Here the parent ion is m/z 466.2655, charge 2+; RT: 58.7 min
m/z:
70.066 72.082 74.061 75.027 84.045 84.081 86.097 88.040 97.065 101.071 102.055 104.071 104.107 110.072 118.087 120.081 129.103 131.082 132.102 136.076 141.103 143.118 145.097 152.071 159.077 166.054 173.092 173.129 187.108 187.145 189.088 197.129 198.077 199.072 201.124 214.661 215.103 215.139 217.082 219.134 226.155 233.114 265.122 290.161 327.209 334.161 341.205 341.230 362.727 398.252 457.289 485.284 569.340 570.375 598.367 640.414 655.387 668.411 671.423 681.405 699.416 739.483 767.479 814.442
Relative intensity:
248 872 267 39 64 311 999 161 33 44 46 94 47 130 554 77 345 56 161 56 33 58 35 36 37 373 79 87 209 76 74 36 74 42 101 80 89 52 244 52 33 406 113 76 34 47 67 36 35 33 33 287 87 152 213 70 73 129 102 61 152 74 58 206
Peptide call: RLAGSLTDV (prob. 99%)
Theoretical neutral mass: 930.5134 Da | Matched intensity: 60% | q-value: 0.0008 | Protein: Small G protein signaling modulator 3 (SGSM3, Q96HU1) | Position in protein: 356-364 | Order taken from the database: R1-A3
Assigned peaks: immonium V 72.082; immonium T 74.061; immonium L/I 86.097; immonium D 88.040; y1 118.087; internal SL-CO 173.129; internal LT-CO 187.145; internal TD-CO 189.088; internal LT-H2O 197.129; internal TD-H2O 199.072; internal SL 201.124; y2-H2O 215.103; internal LT 215.139; internal TD 217.082; y2 233.114; y3 334.161; b7-H2O^2 341.205; b3 341.230; b4 398.252; a5 457.289; b5 485.284; a6 570.375; b6 598.367; a7 671.423; b7-H2O 681.405; b7 699.416; b8 814.442

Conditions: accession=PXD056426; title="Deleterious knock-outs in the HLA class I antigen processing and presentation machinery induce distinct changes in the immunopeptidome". Source species: Homo sapiens. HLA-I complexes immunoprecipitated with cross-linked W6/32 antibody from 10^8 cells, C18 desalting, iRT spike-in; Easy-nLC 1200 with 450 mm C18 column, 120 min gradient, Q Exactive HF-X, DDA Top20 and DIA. The sample: strain: HAP1; material: cultured cells; extract: HLA class I immunopeptides (W6/32 immunoprecipitation). The workflow contained no protease digestion step. MS/MS fragmentation: HCD.